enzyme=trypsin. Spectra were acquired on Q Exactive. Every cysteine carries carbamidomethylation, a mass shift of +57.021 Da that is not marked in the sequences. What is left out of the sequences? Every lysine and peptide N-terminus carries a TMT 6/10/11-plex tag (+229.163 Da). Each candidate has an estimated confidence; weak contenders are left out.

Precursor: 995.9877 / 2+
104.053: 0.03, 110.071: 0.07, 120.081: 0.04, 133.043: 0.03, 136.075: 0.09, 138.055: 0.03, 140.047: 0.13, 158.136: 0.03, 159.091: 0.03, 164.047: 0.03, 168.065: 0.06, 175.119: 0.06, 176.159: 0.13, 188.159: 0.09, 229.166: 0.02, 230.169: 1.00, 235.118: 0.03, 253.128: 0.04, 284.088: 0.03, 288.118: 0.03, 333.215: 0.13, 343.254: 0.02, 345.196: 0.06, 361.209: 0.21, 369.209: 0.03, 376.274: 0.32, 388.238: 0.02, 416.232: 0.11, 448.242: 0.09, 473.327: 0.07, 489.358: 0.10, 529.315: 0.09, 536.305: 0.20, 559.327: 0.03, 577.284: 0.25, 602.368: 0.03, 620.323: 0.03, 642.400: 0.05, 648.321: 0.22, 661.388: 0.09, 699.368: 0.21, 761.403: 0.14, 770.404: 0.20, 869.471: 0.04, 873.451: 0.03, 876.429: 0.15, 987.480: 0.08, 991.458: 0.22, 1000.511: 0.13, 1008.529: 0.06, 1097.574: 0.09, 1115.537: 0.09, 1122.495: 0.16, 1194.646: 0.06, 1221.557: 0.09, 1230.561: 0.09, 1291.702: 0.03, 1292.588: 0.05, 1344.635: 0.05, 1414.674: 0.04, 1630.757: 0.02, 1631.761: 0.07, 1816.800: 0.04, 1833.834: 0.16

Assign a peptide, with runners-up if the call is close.
MSEAIDDMVAYCK - 0.99

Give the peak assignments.
y1 = 376.274; y2 = 536.305; y3 = 699.368; y4 = 770.404; y5 = 869.471; y6 = 1000.511; y7 = 1115.537; y8 = 1230.561; y10 = 1414.674; y12 = 1630.757; b1 = 361.209; b2 = 448.242; b3 = 577.284; b4 = 648.321; b5 = 761.403; b6 = 876.429; b7 = 991.458; b8 = 1122.495; b9 = 1221.557; a1 = 333.215; a4 = 620.323; internal SEA = 288.118; Imm-M = 104.053; Imm-C(cam) = 133.043; Imm-Y = 136.075; tag ion = 230.169

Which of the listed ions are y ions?
y1, y2, y3, y4, y5, y6, y7, y8, y10 and y12.